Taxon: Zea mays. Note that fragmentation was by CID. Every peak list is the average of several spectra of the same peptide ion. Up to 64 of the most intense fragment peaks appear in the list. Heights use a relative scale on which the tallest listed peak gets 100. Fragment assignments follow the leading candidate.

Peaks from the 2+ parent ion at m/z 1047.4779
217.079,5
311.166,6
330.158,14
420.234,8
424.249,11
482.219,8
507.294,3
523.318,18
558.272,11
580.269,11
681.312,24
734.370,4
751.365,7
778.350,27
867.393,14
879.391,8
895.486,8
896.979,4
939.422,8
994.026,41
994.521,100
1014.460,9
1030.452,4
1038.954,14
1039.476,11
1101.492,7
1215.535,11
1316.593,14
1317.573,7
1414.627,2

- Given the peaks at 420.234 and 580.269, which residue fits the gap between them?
  The residue mass of cysteine (C) with carbamidomethylation is 160.031, which matches the gap of 160.035.

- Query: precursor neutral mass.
  2092.941 Da, calculated as (m/z − 1.00728) × 2.

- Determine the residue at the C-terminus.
  K, that is, lysine.

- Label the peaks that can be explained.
  - y4, 420.234
- y5, 580.269
- y6, 681.312
- y7, 867.393
- y8, 1014.460
- y9, 1101.492
- y10, 1215.535
- y11, 1316.593
- y16(2+), 939.422
- b2, 217.079
- b3, 330.158
- b5, 558.272
- b7, 778.350
- b8, 879.391
- parent-17(2+), 1038.954

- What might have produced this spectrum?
  DTLLDGYTNSFWTC(+57.02)SVSK (very strong, 99%)

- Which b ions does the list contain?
  b2, b3, b5, b7 and b8.

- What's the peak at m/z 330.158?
  m/z 330.158 is assigned as b3, that is, the first 3 residues (DTL), charge 1+.

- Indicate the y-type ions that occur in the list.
  y4, y5, y6, y7, y8, y9, y10, y11 and y16.